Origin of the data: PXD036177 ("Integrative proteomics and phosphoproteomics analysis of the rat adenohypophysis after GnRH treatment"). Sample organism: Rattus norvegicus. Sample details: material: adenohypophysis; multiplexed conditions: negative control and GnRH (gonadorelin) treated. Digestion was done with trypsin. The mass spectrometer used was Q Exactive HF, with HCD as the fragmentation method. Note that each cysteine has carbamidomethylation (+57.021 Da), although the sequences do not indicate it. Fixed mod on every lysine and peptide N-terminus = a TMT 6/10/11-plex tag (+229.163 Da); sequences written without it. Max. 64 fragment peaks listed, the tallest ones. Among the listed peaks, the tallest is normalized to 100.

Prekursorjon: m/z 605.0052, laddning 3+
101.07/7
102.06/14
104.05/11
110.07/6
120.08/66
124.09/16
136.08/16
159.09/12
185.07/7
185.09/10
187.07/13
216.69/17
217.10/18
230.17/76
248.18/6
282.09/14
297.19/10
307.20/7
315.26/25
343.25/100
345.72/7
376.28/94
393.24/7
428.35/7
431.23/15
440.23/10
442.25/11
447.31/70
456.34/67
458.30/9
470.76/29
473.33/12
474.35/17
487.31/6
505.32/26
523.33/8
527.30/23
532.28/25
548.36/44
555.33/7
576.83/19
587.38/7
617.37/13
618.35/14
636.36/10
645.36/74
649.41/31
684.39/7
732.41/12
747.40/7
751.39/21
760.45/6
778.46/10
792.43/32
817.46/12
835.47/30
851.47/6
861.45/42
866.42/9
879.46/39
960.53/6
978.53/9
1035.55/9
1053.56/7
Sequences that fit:
1. GMGGLFSVGETTAK (0.99)
PTMs: only the fixed ones
Precursor error: +4.4 ppm
Share of listed intensity explained: 52%
Backbone bonds with an ion: 10 of 13
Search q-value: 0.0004
Protein match: AFG3 like matrix AAA peptidase subunit 2 (Afg3l2, F1LN92)
Neutral mass: 1811.994 Da
Order not fixed by the main ion series: G1-G4
Interpreted peaks: 376.28 -> y_1; 447.31 -> y_2; 548.36 -> y_3; 649.41 -> y_4; 778.46 -> y_5; 835.47 -> y_6; 532.28 -> b_4; 645.36 -> b_5; 792.43 -> b_6; 879.46 -> b_7; 978.53 -> b_8; 1035.55 -> b_9; 817.46 -> y_6-H2O; 861.45 -> b_7-H2O; 617.37 -> a_5; 851.47 -> a_7; 187.07 -> GE internal; 102.06 -> Imm-E; 104.05 -> Imm-M; 120.08 -> Imm-F; 230.17 -> tag ion